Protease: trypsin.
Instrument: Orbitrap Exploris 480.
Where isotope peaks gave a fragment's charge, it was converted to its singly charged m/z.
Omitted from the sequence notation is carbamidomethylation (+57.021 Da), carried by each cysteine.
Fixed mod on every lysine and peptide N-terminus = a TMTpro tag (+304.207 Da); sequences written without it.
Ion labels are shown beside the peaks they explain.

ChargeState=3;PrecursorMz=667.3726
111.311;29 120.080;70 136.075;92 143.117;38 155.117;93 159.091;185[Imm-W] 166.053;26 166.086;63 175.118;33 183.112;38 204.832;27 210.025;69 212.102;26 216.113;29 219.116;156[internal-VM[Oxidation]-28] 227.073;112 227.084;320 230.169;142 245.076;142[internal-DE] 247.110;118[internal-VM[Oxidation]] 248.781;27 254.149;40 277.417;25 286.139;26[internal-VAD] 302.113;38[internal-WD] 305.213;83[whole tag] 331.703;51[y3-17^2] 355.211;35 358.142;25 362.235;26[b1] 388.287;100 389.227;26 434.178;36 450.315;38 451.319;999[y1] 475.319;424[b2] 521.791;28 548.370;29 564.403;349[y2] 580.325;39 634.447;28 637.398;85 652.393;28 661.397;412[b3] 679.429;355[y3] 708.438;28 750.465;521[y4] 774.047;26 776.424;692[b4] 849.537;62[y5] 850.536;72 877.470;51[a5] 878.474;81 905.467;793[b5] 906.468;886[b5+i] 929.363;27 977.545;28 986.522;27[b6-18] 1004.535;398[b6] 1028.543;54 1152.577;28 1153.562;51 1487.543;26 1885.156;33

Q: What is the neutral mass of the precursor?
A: Multiplying (m/z − 1.00728) by 3 gives a neutral mass of 1999.096 Da.

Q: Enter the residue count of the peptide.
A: Length: 12 residues.

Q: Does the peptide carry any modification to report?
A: Yes. Present: oxidation on M7.

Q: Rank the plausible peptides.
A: GLWDEVM[Oxidation]VADLK
Confidence in the match: 0.99